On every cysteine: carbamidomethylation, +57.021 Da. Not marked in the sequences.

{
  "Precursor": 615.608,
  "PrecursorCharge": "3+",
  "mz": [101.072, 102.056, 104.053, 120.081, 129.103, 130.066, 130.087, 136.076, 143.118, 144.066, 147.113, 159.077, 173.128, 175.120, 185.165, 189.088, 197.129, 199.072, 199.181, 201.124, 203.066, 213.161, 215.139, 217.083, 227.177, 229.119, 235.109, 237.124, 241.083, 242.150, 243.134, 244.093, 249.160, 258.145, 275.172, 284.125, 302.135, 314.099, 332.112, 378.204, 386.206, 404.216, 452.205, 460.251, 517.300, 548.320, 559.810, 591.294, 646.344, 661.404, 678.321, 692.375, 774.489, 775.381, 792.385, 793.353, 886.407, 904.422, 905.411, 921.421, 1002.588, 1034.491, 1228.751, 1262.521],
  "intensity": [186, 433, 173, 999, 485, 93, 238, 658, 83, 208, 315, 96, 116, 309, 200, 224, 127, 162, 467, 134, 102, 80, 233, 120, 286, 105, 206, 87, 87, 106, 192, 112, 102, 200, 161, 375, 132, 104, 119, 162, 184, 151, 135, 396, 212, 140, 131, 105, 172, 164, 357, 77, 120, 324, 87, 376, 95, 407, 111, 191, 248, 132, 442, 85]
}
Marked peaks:
m/z 147.113: y(1)
m/z 275.172: y(2)
m/z 404.216: y(3)
m/z 517.300: y(4)
m/z 646.344: y(5)
m/z 775.381: y(6)
m/z 904.422: y(7)
m/z 217.083: b(2)
m/z 332.112: b(3)
m/z 129.103: y(1)-H2O
m/z 130.087: y(1)-NH3
m/z 258.145: y(2)-NH3
m/z 386.206: y(3)-H2O
m/z 886.407: y(7)-H2O
m/z 199.072: b(2)-H2O
m/z 314.099: b(3)-H2O
m/z 189.088: a(2)
m/z 101.072: Q immonium
m/z 102.056: E immonium
m/z 120.081: F immonium
Plausible peptides:
1. DTDFSDFLEEELEQK (near certain, 99%)
Modified residues: none
Chemical formula: C80H117N17O33
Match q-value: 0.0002
Protein's organism: Trypanosoma brucei
Measured neutral mass: 1843.802 Da
Stretches of unproven order: D1-T2, F4-L8

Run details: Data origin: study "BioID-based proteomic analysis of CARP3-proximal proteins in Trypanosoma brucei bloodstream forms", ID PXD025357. Sampled organism(s): Trypanosoma brucei. The sample: material: cells; time: bloodstream form. Enzyme used for proteolysis: trypsin. The peptides were measured on Q Exactive. Multiply charged fragments may be listed at their singly charged m/z, since the data were charge-deconvoluted.